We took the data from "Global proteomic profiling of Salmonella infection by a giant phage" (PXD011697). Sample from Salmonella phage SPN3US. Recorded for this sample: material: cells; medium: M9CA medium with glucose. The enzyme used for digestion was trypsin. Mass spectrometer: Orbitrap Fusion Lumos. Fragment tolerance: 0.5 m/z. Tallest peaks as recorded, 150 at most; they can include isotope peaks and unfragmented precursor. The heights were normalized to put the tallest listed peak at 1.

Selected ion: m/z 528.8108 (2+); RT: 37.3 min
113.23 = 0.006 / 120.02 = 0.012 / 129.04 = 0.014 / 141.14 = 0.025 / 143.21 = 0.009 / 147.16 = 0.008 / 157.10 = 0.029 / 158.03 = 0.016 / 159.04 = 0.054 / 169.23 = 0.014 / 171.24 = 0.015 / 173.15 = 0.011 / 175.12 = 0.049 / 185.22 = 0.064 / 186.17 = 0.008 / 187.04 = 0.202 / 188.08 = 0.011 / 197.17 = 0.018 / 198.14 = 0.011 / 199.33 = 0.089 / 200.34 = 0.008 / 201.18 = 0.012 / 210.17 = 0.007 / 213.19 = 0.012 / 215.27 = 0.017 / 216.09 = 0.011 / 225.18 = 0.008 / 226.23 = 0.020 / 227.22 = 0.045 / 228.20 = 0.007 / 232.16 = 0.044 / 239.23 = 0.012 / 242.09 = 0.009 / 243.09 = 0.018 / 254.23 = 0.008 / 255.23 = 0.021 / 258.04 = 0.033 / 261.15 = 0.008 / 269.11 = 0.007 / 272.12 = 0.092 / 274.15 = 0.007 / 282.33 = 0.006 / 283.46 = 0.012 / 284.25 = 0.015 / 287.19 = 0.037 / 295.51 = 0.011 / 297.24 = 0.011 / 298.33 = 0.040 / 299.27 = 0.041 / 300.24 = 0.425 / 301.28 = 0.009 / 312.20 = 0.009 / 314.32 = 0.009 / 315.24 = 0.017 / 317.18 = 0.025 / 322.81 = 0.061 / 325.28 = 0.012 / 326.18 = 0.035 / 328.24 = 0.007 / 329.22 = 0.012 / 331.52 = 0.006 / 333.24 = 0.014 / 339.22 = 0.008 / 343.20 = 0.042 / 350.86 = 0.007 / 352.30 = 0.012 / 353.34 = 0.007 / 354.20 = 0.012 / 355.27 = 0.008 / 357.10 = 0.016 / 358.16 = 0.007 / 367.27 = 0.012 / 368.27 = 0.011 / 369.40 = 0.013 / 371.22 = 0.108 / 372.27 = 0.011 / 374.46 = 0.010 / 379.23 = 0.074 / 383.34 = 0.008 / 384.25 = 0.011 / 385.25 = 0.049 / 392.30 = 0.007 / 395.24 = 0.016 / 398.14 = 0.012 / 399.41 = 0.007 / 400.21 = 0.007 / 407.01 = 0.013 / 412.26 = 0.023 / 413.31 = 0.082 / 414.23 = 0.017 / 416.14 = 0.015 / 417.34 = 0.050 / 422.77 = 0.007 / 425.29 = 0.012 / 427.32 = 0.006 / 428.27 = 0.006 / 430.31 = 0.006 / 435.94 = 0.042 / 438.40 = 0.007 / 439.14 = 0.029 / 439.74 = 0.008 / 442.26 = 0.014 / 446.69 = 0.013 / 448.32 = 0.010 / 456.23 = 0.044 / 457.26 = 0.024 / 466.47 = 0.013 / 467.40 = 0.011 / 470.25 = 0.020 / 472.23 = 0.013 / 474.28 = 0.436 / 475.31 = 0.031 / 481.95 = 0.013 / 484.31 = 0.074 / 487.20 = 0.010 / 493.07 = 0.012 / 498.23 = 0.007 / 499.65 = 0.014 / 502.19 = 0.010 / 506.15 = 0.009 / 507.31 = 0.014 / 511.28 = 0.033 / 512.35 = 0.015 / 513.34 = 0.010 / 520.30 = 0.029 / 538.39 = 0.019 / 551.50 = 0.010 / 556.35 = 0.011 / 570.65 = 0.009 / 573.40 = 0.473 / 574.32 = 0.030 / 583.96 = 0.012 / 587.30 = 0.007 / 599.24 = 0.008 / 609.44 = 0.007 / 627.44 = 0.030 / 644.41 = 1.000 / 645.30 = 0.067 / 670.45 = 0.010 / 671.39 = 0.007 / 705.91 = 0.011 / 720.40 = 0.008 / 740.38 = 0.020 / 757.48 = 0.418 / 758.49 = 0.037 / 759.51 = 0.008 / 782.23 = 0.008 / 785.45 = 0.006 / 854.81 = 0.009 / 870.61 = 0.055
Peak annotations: 644.41 = y6, 573.40 = y5, 474.28 = y4, 300.24 = b3, 757.48 = y7, 187.04 = b2, 272.12 = a3, 413.31 = b4, 379.23 = y7 2+, 484.31 = b5, 645.30 = y6 iso1, 322.81 = y6 2+, 870.61 = y8, 159.04 = a2, 417.34 = y3, 175.12 = y1, 385.25 = a4, 232.16 = y2, 435.94 = y8 2+, 287.19 = y5 2+, 758.49 = y7 iso1, 475.31 = y4 iso1, 574.32 = y5 iso1, 627.44 = y6-NH3, 157.10 = y1-H2O, 414.23 = b4 iso1
Top candidate: GEIIAVGK(+57.02)GR
Match confidence: 75%
Runners-up: another sequence or form (25%)
Measured neutral mass: 1055.607 Da